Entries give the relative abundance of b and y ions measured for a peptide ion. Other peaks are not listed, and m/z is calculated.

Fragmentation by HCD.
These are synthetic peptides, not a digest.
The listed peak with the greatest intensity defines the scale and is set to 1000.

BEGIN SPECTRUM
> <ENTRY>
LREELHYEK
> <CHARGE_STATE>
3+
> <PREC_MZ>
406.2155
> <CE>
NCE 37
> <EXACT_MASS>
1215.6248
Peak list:
147.113(260) "y1"
270.192(130) "b2"
276.155(90) "y2"
288.642(90) "y4^2+"
345.184(10) "y5^2+"
389.714(180) "b6^2+"
399.235(140) "b3"
439.219(150) "y3"
471.246(20) "b7^2+"
528.278(1000) "b4"
576.278(80) "y4"
641.362(670) "b5"
778.421(170) "b6"
END SPECTRUM

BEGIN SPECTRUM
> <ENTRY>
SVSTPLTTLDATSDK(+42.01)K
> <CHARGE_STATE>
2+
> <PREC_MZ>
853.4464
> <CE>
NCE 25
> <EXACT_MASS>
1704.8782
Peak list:
147.113(30) "y1"
187.108(260) "b2"
274.140(70) "b3"
317.218(70) "y2"
375.187(70) "b4"
432.245(20) "y3"
519.277(90) "y4"
585.324(30) "b6"
620.325(70) "y5"
666.356(1000) "y12^2+"
686.372(30) "b7"
691.362(90) "y6"
716.880(220) "y13^2+"
760.396(130) "y14^2+"
806.389(180) "y7"
900.504(10) "b9"
919.473(130) "y8"
1020.521(220) "y9"
1086.568(10) "b11"
1121.568(240) "y10"
1187.615(10) "b12"
1234.652(70) "y11"
1331.705(850) "y12"
1432.753(40) "y13"
1519.785(100) "y14"
END SPECTRUM

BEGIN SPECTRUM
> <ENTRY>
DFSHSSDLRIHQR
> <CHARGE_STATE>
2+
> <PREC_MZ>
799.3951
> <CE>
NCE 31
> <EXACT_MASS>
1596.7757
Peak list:
175.119(250) "y1"
263.103(20) "b2"
303.178(40) "y2"
411.756(100) "y6^2+"
440.236(70) "y3"
487.194(50) "b4"
553.320(70) "y4"
556.302(20) "y9^2+"
574.226(60) "b5"
624.831(60) "y10^2+"
661.258(40) "b6"
668.347(60) "y11^2+"
712.339(30) "b12^2+"
741.882(1000) "y12^2+"
776.285(260) "b7"
822.506(340) "y6"
1024.565(10) "y8"
1045.470(30) "b9"
1111.597(30) "y9"
1158.554(20) "b10"
1295.613(40) "b11"
1423.671(80) "b12"
END SPECTRUM

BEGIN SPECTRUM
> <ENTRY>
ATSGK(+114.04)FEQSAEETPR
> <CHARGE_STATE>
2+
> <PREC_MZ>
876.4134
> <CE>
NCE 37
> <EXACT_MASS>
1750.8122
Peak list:
173.092(60) "b2"
175.119(80) "y1"
272.172(260) "y2"
373.219(210) "y3"
502.262(230) "y4"
559.283(70) "b5"
631.305(140) "y5"
702.342(210) "y6"
789.374(510) "y7"
790.371(60) "y13^2+"
917.432(420) "y8"
1046.475(620) "y9"
1193.543(1000) "y10"
1435.681(40) "y11"
1492.703(70) "y12"
1579.735(50) "y13"
END SPECTRUM

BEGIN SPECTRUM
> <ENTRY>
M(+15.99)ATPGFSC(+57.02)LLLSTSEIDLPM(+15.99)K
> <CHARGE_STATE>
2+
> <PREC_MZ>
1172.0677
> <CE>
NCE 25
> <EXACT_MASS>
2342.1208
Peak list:
219.080(275) "b2"
294.148(10) "y2"
320.127(173) "b3"
391.201(479) "y3"
474.202(10) "b5"
504.285(133) "y4"
619.312(102) "y5"
621.270(82) "b6"
708.302(31) "b7"
732.396(51) "y6"
861.439(31) "y7"
868.333(10) "b8"
948.471(71) "y8"
981.417(41) "b9"
1012.508(1000) "y18^2+"
1049.518(92) "y9"
1063.031(163) "y19^2+"
1094.501(71) "b10"
1136.550(306) "y10"
1207.585(92) "b11"
1249.634(194) "y11"
1294.617(31) "b12"
1362.719(122) "y12"
1475.803(41) "y13"
1611.739(10) "b15"
1635.833(61) "y14"
1722.865(122) "y15"
1724.823(20) "b16"
1839.850(20) "b17"
1869.934(20) "y16"
1926.955(10) "y17"
1952.934(41) "b18"
END SPECTRUM

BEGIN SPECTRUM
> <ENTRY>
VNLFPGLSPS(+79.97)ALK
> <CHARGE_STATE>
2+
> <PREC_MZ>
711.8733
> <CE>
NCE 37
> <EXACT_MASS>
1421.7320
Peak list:
147.113(50) "y1"
214.119(1000) "b2"
260.197(20) "y2"
327.203(340) "b3"
331.234(30) "y3"
595.285(20) "y5"
682.317(10) "y6"
949.475(90) "y9"
END SPECTRUM

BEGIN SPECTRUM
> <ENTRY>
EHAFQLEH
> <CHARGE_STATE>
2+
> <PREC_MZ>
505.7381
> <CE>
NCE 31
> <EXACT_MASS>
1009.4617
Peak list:
156.077(1000) "y1"
267.109(850) "b2"
285.119(220) "y2"
338.146(280) "b3"
398.203(180) "y3"
441.217(270) "y7^2+"
485.214(60) "b4"
526.262(70) "y4"
613.273(110) "b5"
673.330(260) "y5"
726.357(190) "b6"
744.367(480) "y6"
855.400(70) "b7"
END SPECTRUM

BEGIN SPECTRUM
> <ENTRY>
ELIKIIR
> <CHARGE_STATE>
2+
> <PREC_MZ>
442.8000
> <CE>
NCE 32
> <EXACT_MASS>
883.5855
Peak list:
175.119(250) "y1"
243.134(240) "b2"
265.195(90) "y4^2+"
288.203(220) "y2"
321.737(110) "y5^2+"
356.218(10) "b3"
378.279(90) "y6^2+"
401.287(590) "y3"
529.382(1000) "y4"
597.397(10) "b5"
642.466(640) "y5"
755.550(30) "y6"
END SPECTRUM

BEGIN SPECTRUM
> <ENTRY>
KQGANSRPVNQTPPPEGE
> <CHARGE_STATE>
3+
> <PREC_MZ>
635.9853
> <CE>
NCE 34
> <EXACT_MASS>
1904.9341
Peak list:
148.060(520) "y1"
205.082(940) "y2"
257.161(40) "b2"
334.124(30) "y3"
371.701(40) "b7^2+"
385.219(20) "b4"
420.228(10) "b8^2+"
431.177(410) "y4"
469.762(80) "b9^2+"
499.262(10) "b5"
526.783(180) "b10^2+"
528.230(530) "y5"
590.813(410) "b11^2+"
625.283(590) "y6"
641.337(1000) "b12^2+"
689.863(260) "b13^2+"
738.389(220) "b14^2+"
742.395(50) "b7"
786.916(30) "b15^2+"
851.437(160) "b16^2+"
879.948(50) "b17^2+"
938.517(10) "b9"
1052.560(30) "b10"
1180.618(20) "b11"
1281.666(90) "b12"
END SPECTRUM

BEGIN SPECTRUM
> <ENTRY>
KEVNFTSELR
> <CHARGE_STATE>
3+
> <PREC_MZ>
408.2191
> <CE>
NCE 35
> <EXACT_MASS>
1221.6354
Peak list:
175.119(370) "y1"
252.642(10) "y4^2+"
258.145(50) "b2"
288.203(600) "y2"
357.213(120) "b3"
360.190(20) "b6^2+"
417.246(180) "y3"
471.256(160) "b4"
504.278(1000) "y4"
605.325(250) "y5"
618.325(110) "b5"
END SPECTRUM

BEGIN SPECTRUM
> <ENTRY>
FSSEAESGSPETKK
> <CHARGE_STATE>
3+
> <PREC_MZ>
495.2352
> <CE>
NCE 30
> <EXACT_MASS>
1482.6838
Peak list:
147.113(90) "y1"
235.108(330) "b2"
275.208(70) "y2"
301.679(330) "y5^2+"
345.195(70) "y6^2+"
373.706(30) "y7^2+"
376.255(170) "y3"
417.222(150) "y8^2+"
451.182(30) "b4"
481.743(60) "y9^2+"
505.298(70) "y4"
517.262(330) "y10^2+"
522.219(50) "b5"
581.783(170) "y11^2+"
602.351(690) "y5"
625.299(840) "y12^2+"
668.815(1000) "y13^2+"
689.383(160) "y6"
746.404(410) "y7"
795.316(30) "b8"
833.436(730) "y8"
962.479(310) "y9"
1033.516(290) "y10"
1162.559(10) "y11"
END SPECTRUM

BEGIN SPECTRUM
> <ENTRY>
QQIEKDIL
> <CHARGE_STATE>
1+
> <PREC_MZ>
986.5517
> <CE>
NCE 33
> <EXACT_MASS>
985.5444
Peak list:
257.124(1000) "b2"
370.208(477) "b3"
488.308(841) "y4"
499.251(182) "b4"
617.350(409) "y5"
730.435(205) "y6"
742.373(818) "b6"
855.457(659) "b7"
END SPECTRUM

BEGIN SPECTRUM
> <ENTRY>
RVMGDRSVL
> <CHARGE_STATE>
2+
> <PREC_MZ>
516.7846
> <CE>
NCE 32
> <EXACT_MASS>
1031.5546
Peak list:
132.102(413) "y1"
231.170(112) "y2"
256.177(112) "b2"
358.187(938) "b6^2+"
387.217(213) "b3"
401.703(650) "b7^2+"
444.239(75) "b4"
451.237(475) "b8^2+"
474.303(725) "y4"
559.266(1000) "b5"
646.352(213) "y6"
777.392(800) "y7"
876.461(638) "y8"
END SPECTRUM